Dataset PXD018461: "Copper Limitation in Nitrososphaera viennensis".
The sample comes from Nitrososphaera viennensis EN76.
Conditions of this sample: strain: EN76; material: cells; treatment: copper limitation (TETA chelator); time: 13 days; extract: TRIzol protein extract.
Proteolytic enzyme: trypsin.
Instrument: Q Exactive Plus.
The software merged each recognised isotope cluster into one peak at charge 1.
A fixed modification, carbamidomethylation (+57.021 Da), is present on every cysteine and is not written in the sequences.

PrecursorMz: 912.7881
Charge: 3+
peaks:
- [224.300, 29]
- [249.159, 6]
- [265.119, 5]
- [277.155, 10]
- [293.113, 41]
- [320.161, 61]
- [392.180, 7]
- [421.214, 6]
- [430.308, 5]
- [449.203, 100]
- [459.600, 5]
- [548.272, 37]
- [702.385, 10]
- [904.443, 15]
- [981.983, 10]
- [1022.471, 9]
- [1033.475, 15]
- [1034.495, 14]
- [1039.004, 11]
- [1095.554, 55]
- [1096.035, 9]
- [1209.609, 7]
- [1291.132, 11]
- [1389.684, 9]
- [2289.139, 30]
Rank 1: [Carbamyl]-IYEVLNSLEDKGWLESDSSRPQK (about even)
Ions assigned: b3 at 449.203 | b2 at 320.161 | internal YE at 293.113 | b4 at 548.272 | y9 at 1033.475 | y8 at 904.443 | y6 at 702.385 | y12 at 1389.684 | internal YEV at 392.180 | a3 at 421.214 | internal YE-28 at 265.119